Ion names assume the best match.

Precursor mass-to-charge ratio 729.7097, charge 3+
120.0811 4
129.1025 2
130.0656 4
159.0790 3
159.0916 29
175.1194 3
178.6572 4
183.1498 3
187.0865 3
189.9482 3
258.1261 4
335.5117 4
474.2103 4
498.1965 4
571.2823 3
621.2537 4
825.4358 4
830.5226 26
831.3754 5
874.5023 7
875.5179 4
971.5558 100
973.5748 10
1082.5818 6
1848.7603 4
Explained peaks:
874.5023	y_7
971.5558	y_8 +P
159.0790	b_2 +SA
621.2537	b_6
129.1025	y_1-H2O
1082.5818	y_9-NH3
120.0811	imm(F)
159.0916	imm(W)
Match: SAM(ox)SVEPIWAQPPEQFLLK
Match confidence: strong, 90%
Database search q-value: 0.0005
From protein: Uncharacterized protein LOC113506598 (LOC113506598, A0A7E5WYH3)
Observed mass: 2186.107 Da
Residues the ladder does not order: S1-A2, M3-E6, P7-Q11, P13-K19

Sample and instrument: Species in the dataset: Spodoptera frugiperda and Trichoplusia ni. Conditions of this sample: strain: High Five; material: cells; extract: tryptic peptides, high pH reversed-phase prefractionated; method: MaxQuant Andromeda peak list, HCD FTMS. Proteolysis: trypsin. Where isotope peaks gave a fragment's charge, it was converted to its singly charged m/z.